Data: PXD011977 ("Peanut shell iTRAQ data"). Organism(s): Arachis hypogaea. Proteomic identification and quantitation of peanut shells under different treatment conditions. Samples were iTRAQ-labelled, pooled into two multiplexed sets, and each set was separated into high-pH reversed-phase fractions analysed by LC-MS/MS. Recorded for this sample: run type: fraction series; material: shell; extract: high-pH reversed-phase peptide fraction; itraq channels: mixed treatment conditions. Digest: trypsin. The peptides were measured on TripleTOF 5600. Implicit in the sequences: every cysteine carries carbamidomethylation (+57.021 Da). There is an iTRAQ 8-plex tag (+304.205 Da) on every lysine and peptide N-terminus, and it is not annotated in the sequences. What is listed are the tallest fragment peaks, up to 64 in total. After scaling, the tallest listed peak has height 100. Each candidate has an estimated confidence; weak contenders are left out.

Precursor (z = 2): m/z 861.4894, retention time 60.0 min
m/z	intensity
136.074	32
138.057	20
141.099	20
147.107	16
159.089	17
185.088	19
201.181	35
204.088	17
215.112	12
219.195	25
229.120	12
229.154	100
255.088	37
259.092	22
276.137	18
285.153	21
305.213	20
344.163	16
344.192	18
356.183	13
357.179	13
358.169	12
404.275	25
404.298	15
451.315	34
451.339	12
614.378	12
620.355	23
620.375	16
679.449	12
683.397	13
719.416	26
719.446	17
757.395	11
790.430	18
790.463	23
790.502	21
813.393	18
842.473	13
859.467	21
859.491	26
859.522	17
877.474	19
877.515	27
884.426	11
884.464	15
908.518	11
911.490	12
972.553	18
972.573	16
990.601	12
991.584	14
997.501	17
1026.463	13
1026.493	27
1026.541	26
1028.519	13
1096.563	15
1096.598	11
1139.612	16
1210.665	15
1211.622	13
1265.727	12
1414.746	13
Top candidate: VSEVASLFQIDPI - almost certain
Formula: C72[13C]7H128N17[15N]O24 | Matched intensity: 23% | Backbone bonds with an ion: 6 of 12 | Peptide ends: one end was not made by the enzyme | Order not fixed by the main ion series: S2-E3, S6-Q9, I10-D11, P12-I13
Annotated peaks:
136.074	32	none
138.057	20	none
141.099	20	none
147.107	16	none
159.089	17	none
185.088	19	none
201.181	35	none
204.088	17	none
215.112	12	none
219.195	25	none
229.120	12	none
229.154	100	y2
255.088	37	none
259.092	22	none
276.137	18	none
285.153	21	none
305.213	20	intact tag
344.163	16	none
344.192	18	none
356.183	13	none
357.179	13	internal-QID
358.169	12	none
404.275	25	b1
404.298	15	none
451.315	34	none
451.339	12	none
614.378	12	none
620.355	23	b3
620.375	16	none
679.449	12	none
683.397	13	none
719.416	26	b4
719.446	17	none
757.395	11	none
790.430	18	none
790.463	23	b5
790.502	21	none
813.393	18	none
842.473	13	none
859.467	21	none
859.491	26	b6-H2O
859.522	17	none
877.474	19	none
877.515	27	none
884.426	11	none
884.464	15	none
908.518	11	none
911.490	12	none
972.553	18	none
972.573	16	b7-H2O
990.601	12	none
991.584	14	none
997.501	17	none
1026.463	13	none
1026.493	27	none
1026.541	26	none
1028.519	13	none
1096.563	15	none
1096.598	11	none
1139.612	16	none
1210.665	15	none
1211.622	13	none
1265.727	12	b9
1414.746	13	none